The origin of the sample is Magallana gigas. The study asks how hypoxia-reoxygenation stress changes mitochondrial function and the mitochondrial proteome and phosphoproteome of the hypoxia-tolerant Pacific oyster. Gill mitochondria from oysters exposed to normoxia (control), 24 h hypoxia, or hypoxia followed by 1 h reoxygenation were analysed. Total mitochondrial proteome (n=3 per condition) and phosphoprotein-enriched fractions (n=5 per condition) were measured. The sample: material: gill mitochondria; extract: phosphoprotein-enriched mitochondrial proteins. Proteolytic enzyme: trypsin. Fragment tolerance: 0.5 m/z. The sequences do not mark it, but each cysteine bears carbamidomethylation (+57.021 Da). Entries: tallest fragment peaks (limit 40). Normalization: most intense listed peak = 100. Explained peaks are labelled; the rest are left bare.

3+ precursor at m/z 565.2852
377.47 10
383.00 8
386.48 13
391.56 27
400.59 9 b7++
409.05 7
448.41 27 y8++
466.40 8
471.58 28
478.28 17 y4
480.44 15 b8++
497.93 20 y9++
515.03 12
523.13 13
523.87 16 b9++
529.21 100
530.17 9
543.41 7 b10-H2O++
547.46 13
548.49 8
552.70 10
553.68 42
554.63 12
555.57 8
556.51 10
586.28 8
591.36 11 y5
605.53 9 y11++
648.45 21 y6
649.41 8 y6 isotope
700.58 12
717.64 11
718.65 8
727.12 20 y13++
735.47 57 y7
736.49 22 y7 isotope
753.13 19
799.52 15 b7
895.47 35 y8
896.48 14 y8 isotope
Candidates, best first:
* LKDQTNVCSGLTTEK [99%]
PTMs: only the fixed ones; Molecular formula: C69H120N20O27S; Calculated monoisotopic mass: 1692.8352 Da; Precursor error: -0.9 ppm; Intensity explained: 45%; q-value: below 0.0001